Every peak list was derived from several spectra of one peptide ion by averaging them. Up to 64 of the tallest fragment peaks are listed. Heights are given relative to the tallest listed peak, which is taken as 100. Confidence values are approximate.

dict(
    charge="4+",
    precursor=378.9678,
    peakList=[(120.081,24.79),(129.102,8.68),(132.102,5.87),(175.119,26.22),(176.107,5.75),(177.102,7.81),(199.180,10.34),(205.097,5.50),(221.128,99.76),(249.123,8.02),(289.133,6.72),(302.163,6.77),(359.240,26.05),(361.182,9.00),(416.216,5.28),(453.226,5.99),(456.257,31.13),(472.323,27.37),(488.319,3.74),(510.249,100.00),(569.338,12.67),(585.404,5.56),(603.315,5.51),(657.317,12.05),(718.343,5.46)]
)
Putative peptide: RLADLLLDNKADR [99%]
PTMs: none
Bond coverage: 7 of 12
Source protein: Multiphosphoryl transfer protein (fruB, P69811)
Residues: 250-262
Species: Escherichia coli
Residues the ladder does not order: R1-D4, N9-K10, A11-D12
Fragment assignments:
m/z 175.119: y1
m/z 361.182: y3
m/z 603.315: y5
m/z 302.163: y5 2+
m/z 718.343: y6
m/z 416.216: y7 2+
m/z 456.257: b4
m/z 569.338: b5

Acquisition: Sample source (organism): Escherichia coli. Fragmentation by HCD.